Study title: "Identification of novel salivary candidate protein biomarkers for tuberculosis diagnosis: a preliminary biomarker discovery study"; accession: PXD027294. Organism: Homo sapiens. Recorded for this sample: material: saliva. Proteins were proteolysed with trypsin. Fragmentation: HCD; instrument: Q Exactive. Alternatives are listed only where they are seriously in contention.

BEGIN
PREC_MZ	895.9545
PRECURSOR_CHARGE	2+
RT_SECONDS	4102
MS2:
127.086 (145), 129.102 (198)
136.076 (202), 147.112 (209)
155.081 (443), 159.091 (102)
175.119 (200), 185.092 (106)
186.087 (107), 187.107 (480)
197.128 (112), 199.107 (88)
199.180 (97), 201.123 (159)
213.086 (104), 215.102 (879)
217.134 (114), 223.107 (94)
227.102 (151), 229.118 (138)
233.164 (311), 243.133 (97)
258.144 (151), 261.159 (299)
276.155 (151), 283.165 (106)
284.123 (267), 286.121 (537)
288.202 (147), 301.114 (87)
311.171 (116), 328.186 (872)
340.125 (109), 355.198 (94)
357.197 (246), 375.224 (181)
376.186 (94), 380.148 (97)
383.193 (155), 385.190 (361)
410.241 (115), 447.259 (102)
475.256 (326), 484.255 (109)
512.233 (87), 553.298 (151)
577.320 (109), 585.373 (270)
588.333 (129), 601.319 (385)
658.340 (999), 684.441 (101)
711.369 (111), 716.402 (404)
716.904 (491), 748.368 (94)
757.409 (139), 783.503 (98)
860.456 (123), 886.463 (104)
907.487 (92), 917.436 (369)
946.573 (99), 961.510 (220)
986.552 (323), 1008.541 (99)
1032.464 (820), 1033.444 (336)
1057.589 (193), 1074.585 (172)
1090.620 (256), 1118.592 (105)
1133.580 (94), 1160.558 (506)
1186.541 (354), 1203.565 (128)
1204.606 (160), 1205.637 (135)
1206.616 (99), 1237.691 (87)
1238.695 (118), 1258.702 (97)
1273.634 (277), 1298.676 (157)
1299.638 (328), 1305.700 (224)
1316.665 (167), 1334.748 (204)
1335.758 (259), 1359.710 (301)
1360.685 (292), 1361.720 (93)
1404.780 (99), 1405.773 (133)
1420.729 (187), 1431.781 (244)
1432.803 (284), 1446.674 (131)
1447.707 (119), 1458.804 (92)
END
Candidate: DVLFLK[+43.0058]DC[+57.0215]VGPEVEK - 0.90
Modifications: carbamylation on K6 and carbamidomethylation on C8 | Formula: C79H127N19O26S | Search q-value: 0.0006 | Precursor neutral mass: 1789.894 Da | Order not fixed by the main ion series: D1-V2, P11-E12
Assignments:
129.10	y1-H2O
147.11	y1
187.11	a2
215.10	b2
258.14	y2-H2O
276.16	y2
284.12	internal GPE
328.19	b3
375.22	y3
383.19	internal VGPE
447.26	a4
475.26	b4
588.33	b5
601.32	y5
658.34	y6
757.41	y7
917.44	y8
1032.46	y9
1186.54	y10-NH3
1203.57	y10